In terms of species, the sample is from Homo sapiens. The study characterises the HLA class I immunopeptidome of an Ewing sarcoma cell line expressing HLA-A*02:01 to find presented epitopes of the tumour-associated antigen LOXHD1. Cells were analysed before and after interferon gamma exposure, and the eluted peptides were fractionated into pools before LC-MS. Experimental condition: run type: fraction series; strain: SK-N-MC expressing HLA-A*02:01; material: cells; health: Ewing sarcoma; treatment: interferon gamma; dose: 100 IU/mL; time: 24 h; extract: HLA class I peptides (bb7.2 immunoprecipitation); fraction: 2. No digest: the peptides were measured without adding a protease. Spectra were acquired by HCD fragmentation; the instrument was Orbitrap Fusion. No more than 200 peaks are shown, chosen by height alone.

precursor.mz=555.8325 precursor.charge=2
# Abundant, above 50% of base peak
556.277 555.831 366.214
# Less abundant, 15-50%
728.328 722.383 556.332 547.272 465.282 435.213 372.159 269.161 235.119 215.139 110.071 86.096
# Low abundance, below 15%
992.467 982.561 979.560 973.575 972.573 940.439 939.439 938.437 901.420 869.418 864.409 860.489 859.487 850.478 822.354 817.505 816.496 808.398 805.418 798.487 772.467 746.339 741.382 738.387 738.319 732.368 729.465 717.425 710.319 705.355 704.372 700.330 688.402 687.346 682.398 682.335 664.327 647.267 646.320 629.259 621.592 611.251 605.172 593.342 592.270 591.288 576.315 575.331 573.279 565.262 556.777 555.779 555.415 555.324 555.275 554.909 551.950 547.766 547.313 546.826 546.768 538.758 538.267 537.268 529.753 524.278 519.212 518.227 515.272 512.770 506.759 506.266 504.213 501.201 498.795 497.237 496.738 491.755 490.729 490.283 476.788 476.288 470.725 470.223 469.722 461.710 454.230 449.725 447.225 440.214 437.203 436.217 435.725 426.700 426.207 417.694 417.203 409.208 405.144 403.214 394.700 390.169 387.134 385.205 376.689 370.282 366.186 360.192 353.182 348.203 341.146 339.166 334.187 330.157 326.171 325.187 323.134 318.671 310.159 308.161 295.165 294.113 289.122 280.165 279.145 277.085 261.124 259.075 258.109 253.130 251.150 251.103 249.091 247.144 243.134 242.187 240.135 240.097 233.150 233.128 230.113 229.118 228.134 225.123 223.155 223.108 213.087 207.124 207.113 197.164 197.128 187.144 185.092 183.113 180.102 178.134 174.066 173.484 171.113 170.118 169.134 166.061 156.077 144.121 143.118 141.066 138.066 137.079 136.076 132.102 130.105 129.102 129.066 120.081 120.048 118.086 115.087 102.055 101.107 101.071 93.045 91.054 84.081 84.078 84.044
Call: KLKPYVSYL 0.75; alternatively anything else 0.25
Labelled peaks:
132.102  y1
295.165  y2
741.382  y6
982.561  y8
242.187  b2
370.282  b3
729.465  b6
816.496  b7
979.560  b8
490.283  b8^2
798.487  b7-H2O
101.107  a1
546.826  parent-H2O^2
547.313  parent-NH3^2
555.831  parent^2
84.081  immonium K-NH3
86.096  immonium L/I
136.076  immonium Y
137.079  immonium Y+i
556.332  parent^2+i
817.505  b7+i
Another precursor seems to contribute: ELM(+15.99)EQVPHI (2+), giving b2 243.134, y2 269.161, y3 366.214, b3 390.169, y4 465.282, b4 519.212, y5 593.342, b5 647.267, y6 722.383, b6 746.339, y7 869.418